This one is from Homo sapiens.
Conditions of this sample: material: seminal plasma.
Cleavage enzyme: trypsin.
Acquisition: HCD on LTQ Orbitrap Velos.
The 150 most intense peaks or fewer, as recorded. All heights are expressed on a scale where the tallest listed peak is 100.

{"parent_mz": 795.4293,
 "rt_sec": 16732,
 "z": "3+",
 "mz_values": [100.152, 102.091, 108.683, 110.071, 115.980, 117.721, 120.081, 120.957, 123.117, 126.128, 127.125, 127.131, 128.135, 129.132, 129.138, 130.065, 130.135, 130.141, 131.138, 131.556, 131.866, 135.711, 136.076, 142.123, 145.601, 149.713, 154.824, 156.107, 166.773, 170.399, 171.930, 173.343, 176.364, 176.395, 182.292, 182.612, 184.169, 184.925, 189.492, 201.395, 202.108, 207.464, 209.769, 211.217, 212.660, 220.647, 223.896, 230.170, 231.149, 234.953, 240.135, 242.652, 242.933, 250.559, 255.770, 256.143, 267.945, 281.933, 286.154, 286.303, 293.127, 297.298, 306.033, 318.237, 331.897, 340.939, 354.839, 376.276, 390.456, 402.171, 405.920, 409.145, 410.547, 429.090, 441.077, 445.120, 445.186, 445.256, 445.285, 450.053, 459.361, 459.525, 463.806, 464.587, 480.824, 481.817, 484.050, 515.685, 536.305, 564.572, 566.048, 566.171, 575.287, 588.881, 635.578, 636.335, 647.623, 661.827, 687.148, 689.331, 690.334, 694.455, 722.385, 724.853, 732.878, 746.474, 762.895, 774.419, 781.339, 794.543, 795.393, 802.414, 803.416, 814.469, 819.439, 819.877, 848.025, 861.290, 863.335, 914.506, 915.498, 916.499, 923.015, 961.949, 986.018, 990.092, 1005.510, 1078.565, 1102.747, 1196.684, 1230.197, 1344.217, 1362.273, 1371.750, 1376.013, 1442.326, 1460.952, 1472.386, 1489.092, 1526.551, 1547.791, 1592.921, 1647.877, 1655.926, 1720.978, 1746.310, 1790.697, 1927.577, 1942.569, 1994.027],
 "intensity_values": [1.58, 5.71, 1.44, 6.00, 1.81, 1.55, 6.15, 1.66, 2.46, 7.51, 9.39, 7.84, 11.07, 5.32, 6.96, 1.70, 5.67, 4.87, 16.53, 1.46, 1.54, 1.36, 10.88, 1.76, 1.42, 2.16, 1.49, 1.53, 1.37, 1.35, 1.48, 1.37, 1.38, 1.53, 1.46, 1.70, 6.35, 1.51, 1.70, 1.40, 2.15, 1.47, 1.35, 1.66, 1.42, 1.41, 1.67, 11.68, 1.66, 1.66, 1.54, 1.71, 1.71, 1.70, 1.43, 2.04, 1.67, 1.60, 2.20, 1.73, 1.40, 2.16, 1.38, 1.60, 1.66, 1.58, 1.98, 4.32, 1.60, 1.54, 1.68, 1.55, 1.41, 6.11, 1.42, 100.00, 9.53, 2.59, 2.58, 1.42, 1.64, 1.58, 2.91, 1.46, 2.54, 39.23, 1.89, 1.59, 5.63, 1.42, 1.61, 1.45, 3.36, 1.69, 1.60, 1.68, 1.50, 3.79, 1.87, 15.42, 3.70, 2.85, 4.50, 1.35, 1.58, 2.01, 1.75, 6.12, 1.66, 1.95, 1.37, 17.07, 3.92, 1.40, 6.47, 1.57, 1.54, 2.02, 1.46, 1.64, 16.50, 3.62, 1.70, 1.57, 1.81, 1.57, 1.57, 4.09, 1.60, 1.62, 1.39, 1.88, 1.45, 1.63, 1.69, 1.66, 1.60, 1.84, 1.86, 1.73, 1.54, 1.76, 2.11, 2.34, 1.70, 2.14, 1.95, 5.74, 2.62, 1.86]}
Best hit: (tmt)-SEENILYLLFNPWC(cam)K(tmt) - 0.99
PTMs: a TMT 6/10/11-plex tag on the N-terminus, carbamidomethylation on C14 and a TMT 6/10/11-plex tag on K15
Elemental formula: C106[13C]8H172N22[15N]2O29S
Share of listed intensity explained: 34%
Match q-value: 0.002
Source protein: Protein-glutamine gamma-glutamyltransferase 4 (TGM4, P49221)
Observed mass: 2383.266 Da
Residues whose order the peaks leave open: S1-E3, L8-N11
Fragment matches: 120.081 is Imm-F, 126.128 is reporter, 127.125 is reporter, 127.131 is reporter, 128.135 is reporter, 129.132 is reporter, 129.138 is reporter, 130.135 is reporter, 130.141 is reporter, 131.138 is reporter, 136.076 is Imm-Y, 230.170 is cleaved tag, 376.276 is y1, 536.305 is y2, 575.287 is b3, 689.331 is b4, 690.334 is b4 iso1, 722.385 is y3, 774.419 is a5, 802.414 is b5, 803.416 is b5 iso1, 819.439 is y4, 915.498 is b6, 916.499 is b6 iso1, 1078.565 is b7